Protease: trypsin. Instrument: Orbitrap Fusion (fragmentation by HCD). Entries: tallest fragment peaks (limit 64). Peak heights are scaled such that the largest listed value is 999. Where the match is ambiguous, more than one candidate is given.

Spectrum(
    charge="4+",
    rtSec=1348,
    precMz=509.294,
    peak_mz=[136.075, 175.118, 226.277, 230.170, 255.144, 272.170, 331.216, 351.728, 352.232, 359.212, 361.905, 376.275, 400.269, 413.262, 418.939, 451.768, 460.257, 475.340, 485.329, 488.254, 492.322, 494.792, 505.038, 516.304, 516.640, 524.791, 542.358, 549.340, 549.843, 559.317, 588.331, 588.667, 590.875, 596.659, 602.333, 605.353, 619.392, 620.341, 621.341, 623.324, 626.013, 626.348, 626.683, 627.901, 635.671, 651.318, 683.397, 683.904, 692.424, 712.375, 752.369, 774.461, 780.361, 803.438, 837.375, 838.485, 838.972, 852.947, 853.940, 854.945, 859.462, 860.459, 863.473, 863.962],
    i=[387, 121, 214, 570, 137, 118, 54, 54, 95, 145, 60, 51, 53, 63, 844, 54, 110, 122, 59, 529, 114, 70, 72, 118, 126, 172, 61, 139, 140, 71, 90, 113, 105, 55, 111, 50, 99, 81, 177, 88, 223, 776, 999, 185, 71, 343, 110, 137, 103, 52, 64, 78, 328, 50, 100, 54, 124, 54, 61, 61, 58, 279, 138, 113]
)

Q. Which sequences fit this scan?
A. (+229.16)-EEYEGPNK(+229.16)K(+229.16)PR, probability 99%

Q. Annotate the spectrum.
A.
ion	m/z
imm(Y)	136.075
y1	175.118
tag ion	230.170
y2-NH3	255.144
y2	272.170
a1	331.216
b1	359.212
y7^3+	418.939
a2	460.257
y4-NH3^2+	485.329
b2	488.254
precursor-NH3^4+	505.038
y9^3+	516.304
y9^3+ isotope	516.640
y5-NH3^2+	542.358
y10^3+	559.317
b9^3+	588.331
b9^3+ isotope	588.667
y6-NH3^2+	590.875
y7-NH3^2+	619.392
a3	623.324
y7^2+	627.901
b3	651.318
y8-NH3^2+	683.904
y8^2+	692.424
b4	780.361
b5	837.375
y10^2+	838.485

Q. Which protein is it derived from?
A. Splicing factor, proline- and glutamine-rich (SFPQ, P23246), residues 696 to 706.

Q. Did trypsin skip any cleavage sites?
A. The enzyme failed to cut after K8, giving a count of 1.

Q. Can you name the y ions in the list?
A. y1, y2, y7, y8, y9 and y10.

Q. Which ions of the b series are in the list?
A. b1, b2, b3, b4, b5 and b9.